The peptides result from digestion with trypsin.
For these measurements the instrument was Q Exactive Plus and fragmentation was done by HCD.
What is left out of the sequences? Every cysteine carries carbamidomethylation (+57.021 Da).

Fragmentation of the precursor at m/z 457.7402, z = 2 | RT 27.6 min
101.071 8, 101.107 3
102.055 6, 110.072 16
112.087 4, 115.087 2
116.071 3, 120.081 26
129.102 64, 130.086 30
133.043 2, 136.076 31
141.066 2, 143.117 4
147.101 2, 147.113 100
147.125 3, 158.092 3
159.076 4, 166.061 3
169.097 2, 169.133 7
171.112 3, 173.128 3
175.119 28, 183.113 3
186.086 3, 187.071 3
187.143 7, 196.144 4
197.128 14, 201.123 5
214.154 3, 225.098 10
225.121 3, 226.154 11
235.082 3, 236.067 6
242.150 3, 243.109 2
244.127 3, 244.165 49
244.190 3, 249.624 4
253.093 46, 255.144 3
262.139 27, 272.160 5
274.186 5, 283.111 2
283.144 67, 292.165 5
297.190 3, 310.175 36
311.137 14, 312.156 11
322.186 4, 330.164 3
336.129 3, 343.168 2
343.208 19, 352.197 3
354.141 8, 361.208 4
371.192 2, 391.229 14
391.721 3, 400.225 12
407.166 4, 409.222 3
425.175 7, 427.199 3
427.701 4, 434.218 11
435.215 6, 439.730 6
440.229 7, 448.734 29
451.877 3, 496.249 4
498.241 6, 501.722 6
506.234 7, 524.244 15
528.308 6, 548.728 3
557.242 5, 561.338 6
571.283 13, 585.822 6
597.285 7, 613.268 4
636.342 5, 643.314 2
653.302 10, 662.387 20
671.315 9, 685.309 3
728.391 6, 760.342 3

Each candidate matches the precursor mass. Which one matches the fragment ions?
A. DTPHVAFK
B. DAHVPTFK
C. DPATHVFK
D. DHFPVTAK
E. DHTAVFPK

E = DHTAVFPK.

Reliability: 0.99
Matched peaks: Imm-K at 101.107, Imm-H at 110.072, Imm-F at 120.081, y1-H2O at 129.102, y1-NH3 at 130.086, internal AV-CO at 143.117, y1 at 147.113, internal AV at 171.112, a2 at 225.098, y2-H2O at 226.154, b2-H2O at 235.082, y2 at 244.165, b2 at 253.093, internal TAV at 272.160, b3-H2O at 336.129, b3 at 354.141, y3 at 391.229, y7^2+ at 400.225, b4-H2O at 407.166, b4 at 425.175, p-H2O^2+ at 448.734, a5 at 496.249, b5-H2O at 506.234, b5 at 524.244, y5 at 561.338, b6-H2O at 653.302, y6 at 662.387, b6 at 671.315